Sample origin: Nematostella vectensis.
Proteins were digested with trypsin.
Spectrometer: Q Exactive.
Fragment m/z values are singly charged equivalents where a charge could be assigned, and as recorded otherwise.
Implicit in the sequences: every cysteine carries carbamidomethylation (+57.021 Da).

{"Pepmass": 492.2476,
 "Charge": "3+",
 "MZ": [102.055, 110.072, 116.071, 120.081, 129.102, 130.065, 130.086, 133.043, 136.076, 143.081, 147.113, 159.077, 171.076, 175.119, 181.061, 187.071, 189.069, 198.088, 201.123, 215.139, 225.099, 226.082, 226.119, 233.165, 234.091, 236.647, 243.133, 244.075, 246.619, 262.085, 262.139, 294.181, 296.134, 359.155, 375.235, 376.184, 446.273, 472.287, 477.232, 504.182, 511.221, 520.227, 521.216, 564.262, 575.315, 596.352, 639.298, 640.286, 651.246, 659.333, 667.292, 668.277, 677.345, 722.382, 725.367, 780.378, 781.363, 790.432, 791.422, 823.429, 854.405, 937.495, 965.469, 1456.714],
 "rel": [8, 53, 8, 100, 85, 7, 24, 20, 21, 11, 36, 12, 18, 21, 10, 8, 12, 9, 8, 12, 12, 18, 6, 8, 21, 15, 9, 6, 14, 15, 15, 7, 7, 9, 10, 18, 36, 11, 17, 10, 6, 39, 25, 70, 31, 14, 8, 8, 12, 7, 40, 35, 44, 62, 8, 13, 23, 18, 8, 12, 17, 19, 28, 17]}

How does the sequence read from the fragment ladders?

Taking the precursor at m/z 492.2476 with its charge of 3+, we get a neutral mass of 1473.721 Da.

y ladder from the C-terminus, baseline water + proton = 19.018:
y1 147.113: +128.095 = K
y2 262.139: +115.026 = D
y3 376.184: +114.045 = N
y4 477.232: +101.048 = T
y5 564.262: +87.030 = S
y6 677.345: +113.083 = L/I
y7 790.432: +113.087 = L/I
y8 937.495: +147.063 = F
Going from the last y ion to the whole peptide (MH+): 537.23 = unidentified residues

Reading, N- to C-terminus: <gap 537.23>FLLSTNDK (unresolved stretches are given as masses). L is written for L/I.

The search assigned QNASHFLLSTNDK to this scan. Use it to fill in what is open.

QNASH accounts for the 537.23 gap (calc. 537.230).
Its calculated mass is 1473.721 Da, and the precursor gives 1473.721.

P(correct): 0.99
What each peak is: 110.07 imm H, 120.08 imm F, 129.10 y1-18, 130.09 y1-17, 147.11 y1, 159.08 AS internal, 201.12 LS internal, 225.10 b2-18, 226.08 b2-17, 262.14 y2, 296.13 b3-18, 359.16 y3-17, 376.18 y3, 477.23 y4, 520.23 b5-18, 521.22 b5-17, 564.26 y5, 659.33 y6-18, 667.29 b6-18, 668.28 b6-17, 677.35 y6, 780.38 b7-18, 781.36 b7-17, 790.43 y7, 937.50 y8